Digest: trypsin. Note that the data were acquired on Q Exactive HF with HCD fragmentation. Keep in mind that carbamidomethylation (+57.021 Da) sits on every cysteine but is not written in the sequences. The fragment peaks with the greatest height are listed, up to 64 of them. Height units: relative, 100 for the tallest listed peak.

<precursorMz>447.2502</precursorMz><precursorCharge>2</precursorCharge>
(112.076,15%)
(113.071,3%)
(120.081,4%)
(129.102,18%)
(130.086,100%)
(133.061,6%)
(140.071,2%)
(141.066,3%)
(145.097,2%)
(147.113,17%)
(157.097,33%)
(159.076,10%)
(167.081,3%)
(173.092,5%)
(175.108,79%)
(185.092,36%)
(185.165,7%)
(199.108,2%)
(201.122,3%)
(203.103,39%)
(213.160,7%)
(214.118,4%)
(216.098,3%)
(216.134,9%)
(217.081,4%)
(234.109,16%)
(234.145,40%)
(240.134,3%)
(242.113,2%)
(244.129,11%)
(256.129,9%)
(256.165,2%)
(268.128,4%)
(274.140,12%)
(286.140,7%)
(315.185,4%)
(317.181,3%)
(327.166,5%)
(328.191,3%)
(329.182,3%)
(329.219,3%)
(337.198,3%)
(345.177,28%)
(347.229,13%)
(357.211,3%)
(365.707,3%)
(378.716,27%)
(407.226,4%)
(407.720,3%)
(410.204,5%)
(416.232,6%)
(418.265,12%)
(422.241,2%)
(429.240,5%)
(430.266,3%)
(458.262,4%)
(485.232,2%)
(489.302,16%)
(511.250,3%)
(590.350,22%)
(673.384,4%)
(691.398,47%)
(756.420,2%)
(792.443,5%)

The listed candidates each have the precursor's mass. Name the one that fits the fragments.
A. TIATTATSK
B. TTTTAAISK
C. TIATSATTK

B
The counts of b and y ions that match are 3 for A, 9 for B and 2 for C.

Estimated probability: 99%
Labelled peaks:
y_1+: 147.11
y_2+: 234.15
y_3+: 347.23
y_4+: 418.27
y_5+: 489.30
y_6+: 590.35
y_7+: 691.40
y_8+: 792.44
b_2+: 203.10
y_1-H2O+: 129.10
y_1-NH3+: 130.09
y_2-H2O+: 216.13
y_3-H2O+: 329.22
y_4-NH3++: 201.12
y_7-H2O+: 673.38
y_7-H2O++: 337.20
b_2-H2O+: 185.09
b_3-H2O+: 286.14
a_2+: 175.11
internal TA-CO: 145.10
internal TA: 173.09
internal TAA: 244.13
internal TTA-H2O: 256.13
internal AAI: 256.17
internal TTA: 274.14
internal TTAA: 345.18
internal TAAI: 357.21